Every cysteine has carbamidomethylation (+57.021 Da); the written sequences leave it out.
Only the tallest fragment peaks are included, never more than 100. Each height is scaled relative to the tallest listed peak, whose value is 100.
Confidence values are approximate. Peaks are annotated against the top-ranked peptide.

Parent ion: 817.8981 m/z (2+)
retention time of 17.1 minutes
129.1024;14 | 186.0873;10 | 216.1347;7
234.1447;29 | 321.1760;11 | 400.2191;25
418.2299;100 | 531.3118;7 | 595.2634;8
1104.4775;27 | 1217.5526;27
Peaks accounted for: y2 +SK at 234.1447, y3 +S at 321.1760, y4 +P at 418.2299, y5 +L at 531.3118, b2 +NA at 186.0873, b6 at 595.2634, b11 at 1104.4775, b12 +L at 1217.5526, y1-18 at 129.1024, y2-18 at 216.1347, y4-18 at 400.2191
Proposed sequence: NANSAHHDSVALPSSK (probable)
Monoisotopic mass: 1633.7808 Da
Backbone bonds with an ion: 6 of 15
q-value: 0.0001
Precursor neutral mass: 1633.782 Da

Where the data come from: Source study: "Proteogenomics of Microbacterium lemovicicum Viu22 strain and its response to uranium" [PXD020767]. The sample comes from Microbacterium sp. LEw-1055. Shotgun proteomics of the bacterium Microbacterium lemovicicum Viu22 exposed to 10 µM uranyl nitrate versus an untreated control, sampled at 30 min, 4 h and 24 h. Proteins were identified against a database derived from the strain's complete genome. Recorded for this sample: strain: Viu22. For digestion, trypsin was used. MS used: Q Exactive HF.